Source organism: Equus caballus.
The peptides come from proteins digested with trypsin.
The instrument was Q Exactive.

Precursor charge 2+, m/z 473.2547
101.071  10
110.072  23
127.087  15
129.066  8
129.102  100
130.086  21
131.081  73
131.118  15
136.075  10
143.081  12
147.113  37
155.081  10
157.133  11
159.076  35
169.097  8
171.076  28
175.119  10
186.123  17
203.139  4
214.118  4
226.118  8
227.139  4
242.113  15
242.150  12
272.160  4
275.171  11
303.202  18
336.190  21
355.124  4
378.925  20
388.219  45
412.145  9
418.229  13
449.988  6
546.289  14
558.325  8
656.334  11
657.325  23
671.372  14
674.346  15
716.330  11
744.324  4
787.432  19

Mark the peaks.
147.11 -> y1; 303.20 -> y3; 418.23 -> y4; 546.29 -> y5; 674.35 -> y6; 787.43 -> y7; 159.08 -> b2; 272.16 -> b3; 129.10 -> y1-H2O; 130.09 -> y1-NH3; 656.33 -> y6-H2O; 657.33 -> y6-NH3; 131.08 -> a2; 101.07 -> Imm-Q

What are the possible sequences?
SALQQDGVK
Certainty: 99%

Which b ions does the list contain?
b2 and b3.